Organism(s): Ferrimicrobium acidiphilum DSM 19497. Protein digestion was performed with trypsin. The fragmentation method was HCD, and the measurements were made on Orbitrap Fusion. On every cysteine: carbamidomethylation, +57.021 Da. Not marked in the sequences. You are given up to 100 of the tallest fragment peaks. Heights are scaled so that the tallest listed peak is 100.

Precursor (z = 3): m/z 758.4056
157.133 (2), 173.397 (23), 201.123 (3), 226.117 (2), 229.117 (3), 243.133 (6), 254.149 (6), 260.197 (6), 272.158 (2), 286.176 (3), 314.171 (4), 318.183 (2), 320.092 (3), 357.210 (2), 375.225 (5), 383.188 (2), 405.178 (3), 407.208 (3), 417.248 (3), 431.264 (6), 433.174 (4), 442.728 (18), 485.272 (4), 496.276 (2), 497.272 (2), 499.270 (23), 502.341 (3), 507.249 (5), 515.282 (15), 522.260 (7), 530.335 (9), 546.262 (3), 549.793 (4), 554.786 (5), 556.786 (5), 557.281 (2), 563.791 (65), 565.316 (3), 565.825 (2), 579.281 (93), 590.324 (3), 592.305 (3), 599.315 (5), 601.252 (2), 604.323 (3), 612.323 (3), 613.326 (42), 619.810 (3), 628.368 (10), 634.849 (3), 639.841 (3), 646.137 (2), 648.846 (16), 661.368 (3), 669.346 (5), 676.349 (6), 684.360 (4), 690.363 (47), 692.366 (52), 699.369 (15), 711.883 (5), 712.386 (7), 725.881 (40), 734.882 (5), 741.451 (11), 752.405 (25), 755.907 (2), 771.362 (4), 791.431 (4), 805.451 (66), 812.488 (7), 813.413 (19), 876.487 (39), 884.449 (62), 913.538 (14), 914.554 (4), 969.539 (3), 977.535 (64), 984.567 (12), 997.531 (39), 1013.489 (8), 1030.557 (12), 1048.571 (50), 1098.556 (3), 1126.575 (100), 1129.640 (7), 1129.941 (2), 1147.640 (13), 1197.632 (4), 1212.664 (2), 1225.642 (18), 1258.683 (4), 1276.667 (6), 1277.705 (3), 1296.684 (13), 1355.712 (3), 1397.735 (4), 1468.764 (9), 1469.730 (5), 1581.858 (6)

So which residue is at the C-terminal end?
Lysine, i.e. K.

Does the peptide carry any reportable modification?
Yes, it has oxidation on M18.

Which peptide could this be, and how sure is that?
1. LVRDEAEALEVATAILGM(+15.99)DIK - 99%

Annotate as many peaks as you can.
201.12 is int EV-CO, 229.12 is int EV, 243.13 is int LE, 260.20 is y(2)+, 286.18 is int TAI, 314.17 is int EAL, 320.09 is int GM(+15.99)D, 357.21 is y(3)-H2O+, 375.23 is y(3)+, 407.21 is b(7)++, 433.17 is int LGM(+15.99)D, 442.73 is b(8)++, 499.27 is b(9)++, 515.28 is y(5)-CH4SO+, 522.26 is y(4)+, 554.79 is b(10)-H2O++, 563.79 is b(10)++, 565.32 is y(11)-H2O++, 579.28 is y(5)+, 604.32 is b(11)-H2O++, 613.33 is b(5)+, 628.37 is y(6)-CH4SO+, 639.84 is b(12)-H2O++, 648.85 is b(12)++, 690.36 is b(13)-H2O++, 692.37 is y(6)+, 699.37 is b(13)++, 725.88 is b(14)-H2O++, 734.88 is b(14)++, 741.45 is y(7)-CH4SO+, 752.41 is precursor-H2O+++, 791.43 is b(15)++, 805.45 is y(7)+, 812.49 is y(8)-CH4SO+, 813.41 is b(7)+, 876.49 is y(8)+, 884.45 is b(8)+, 913.54 is y(9)-CH4SO+, 969.54 is a(9)+, 977.54 is y(9)+, 997.53 is b(9)+, 1030.56 is y(10)-H2O+, 1048.57 is y(10)+, 1126.58 is b(10)+, 1129.64 is y(11)-H2O+, 1147.64 is y(11)+, 1225.64 is b(11)+, 1258.68 is y(12)-H2O+, 1296.68 is b(12)+, 1397.74 is b(13)+, 1468.76 is b(14)+, 1581.86 is b(15)+

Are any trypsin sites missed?
The sequence shows 1: after R3.

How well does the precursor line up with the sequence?
Calculated m/z: 758.4068; error: -1.5 ppm.

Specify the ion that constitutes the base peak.
m/z 1126.575 corresponds to b(10)+, i.e. the first 10 residues (LVRDEAEALE), charge 1+.

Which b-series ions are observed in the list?
b5, b7, b8, b9, b10, b11, b12, b13, b14 and b15.